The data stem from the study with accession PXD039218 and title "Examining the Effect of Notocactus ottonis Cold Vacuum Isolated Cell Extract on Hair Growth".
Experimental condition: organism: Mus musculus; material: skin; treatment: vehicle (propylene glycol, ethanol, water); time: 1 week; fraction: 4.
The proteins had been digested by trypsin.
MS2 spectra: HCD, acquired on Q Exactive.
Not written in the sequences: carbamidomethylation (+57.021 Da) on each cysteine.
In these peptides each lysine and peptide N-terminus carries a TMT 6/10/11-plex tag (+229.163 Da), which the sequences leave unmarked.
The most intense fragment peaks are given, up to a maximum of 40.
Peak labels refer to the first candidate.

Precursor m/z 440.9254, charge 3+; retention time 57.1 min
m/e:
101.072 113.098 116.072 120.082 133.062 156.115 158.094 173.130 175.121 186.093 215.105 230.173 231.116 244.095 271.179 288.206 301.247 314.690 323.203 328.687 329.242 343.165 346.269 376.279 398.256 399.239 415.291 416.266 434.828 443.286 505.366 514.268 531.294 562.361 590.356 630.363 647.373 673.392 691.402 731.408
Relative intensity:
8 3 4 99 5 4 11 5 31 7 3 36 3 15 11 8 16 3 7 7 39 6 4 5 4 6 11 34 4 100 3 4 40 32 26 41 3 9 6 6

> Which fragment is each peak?
175.121	y1
288.206	y2
416.266	y3
531.294	y4
630.363	y5
731.408	y6
329.242	b1
443.286	b2
590.356	b3
691.402	b4
158.094	y1-NH3
271.179	y2-NH3
398.256	y3-H2O
399.239	y3-NH3
514.268	y4-NH3
673.392	b4-H2O
301.247	a1
415.291	a2
562.361	a3
215.105	int(VD)
244.095	int(DQ)
343.165	int(VDQ)
101.072	Q immonium
120.082	F immonium
230.173	intact tag

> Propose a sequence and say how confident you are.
{"VNFTVDQIR": "99%"}

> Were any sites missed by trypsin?
No, none.

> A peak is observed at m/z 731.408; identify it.
The peak at m/z 731.408 belongs to y6, i.e. the last 6 residues (TVDQIR), charge 1+.

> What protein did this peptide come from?
Elongation factor 2 (Eef2, P58252, Mus musculus), residues 2 to 10.

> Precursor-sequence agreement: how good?
m/z (calc) = 440.9206; error = +10.8 ppm.